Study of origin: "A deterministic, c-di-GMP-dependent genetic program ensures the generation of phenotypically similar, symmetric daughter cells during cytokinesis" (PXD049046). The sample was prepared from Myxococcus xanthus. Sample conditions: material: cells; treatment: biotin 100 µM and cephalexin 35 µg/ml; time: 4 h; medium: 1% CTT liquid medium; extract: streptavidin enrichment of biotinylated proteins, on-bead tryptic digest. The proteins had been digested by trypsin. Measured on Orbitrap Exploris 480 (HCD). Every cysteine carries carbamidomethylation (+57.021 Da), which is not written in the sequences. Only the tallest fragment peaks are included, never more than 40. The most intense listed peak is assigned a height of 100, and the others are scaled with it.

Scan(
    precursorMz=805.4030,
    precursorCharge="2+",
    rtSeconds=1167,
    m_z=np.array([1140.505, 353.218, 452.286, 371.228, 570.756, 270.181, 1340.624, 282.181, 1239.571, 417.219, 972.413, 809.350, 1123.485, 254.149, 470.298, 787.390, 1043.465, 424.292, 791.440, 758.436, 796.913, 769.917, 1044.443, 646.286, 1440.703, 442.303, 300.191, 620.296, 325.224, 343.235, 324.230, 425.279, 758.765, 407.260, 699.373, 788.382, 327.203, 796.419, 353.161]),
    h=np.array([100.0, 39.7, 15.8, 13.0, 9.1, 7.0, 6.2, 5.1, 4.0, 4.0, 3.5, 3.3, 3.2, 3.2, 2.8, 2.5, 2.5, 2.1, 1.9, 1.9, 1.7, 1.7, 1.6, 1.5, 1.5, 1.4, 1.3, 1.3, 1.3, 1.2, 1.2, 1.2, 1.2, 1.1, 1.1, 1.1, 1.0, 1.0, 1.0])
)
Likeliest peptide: AVVTVPAYYNDNQR
Assignment confidence: confident
Mods: none
Monoisotopic mass: 1608.7896 Da
Share of listed intensity explained: 89%
Backbone bonds with an ion: 8 of 13
Residues whose order the peaks leave open: A1-V3, N10-D11, N12-R14
Peak assignments:
b3	270.181
int(VVT-H2O)	282.181
int(VVT)	300.191
a4	343.235
b4-H2O	353.218
b4	371.228
y3	417.219
a5	442.303
b5-H2O	452.286
b5	470.298
y9(2+)	570.756
y10(2+)	620.296
y5	646.286
y6	809.350
y7	972.413
y8	1043.465
y9-NH3	1123.485
y9	1140.505
y10	1239.571
y11	1340.624